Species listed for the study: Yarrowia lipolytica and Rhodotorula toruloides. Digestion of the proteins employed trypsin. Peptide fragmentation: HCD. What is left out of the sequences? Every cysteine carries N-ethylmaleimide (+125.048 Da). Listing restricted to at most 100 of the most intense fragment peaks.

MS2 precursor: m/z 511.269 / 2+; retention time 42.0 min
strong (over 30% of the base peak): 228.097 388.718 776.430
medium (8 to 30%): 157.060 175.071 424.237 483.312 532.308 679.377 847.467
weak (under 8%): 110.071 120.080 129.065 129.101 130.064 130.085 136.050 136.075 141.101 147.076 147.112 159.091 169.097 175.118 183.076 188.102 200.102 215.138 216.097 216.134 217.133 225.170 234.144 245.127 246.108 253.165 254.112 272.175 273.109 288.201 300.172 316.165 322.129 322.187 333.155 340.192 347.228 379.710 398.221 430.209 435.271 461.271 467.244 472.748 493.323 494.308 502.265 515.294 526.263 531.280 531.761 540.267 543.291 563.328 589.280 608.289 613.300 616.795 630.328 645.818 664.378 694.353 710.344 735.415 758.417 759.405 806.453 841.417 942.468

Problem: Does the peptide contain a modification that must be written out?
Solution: No reportable modification.

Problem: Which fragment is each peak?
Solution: 147.112 [y1 +K] | 234.144 [y2 +S] | 347.228 [y3 +L] | 461.271 [y4 +N] | 532.308 [y5 +A] | 679.377 [y6 +F] | 340.192 [y6^2] | 776.430 [y7 +P] | 388.718 [y7^2] | 847.467 [y8 +A] | 424.237 [y8^2] | 175.071 [b2 +SS] | 246.108 [b3 +A] | 129.101 [y1-H2O] | 130.085 [y1-NH3] | 216.134 [y2-H2O] | 758.417 [y7-H2O] | 759.405 [y7-NH3] | 379.710 [y7-H2O^2] | 157.060 [b2-H2O] | 228.097 [b3-H2O] | 147.076 [a2] | 502.265 [precursor-H2O^2] | 141.101 [internal AP-CO] | 169.097 [internal AP] | 217.133 [internal PF-CO] | 245.127 [internal PF] | 316.165 [internal APF] | 333.155 [internal FAN] | 430.209 [internal PFAN] | 543.291 [internal PFANL] | 630.328 [internal PFANLS] | 120.080 [F immonium]

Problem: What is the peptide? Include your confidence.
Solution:
* SSAPFANLSK (99%)

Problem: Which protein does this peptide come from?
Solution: BY PROTMAP: gi|342320351|gb|EGU12292.1| putative Tubulin binding protein [Rhodotorula glutinis ATCC 204091] (FGENESH: predicted gene_18.55, A0A0K3CRB4, Rhodotorula toruloides), residues 1653 to 1662; it is shared, with other genes numbering 1.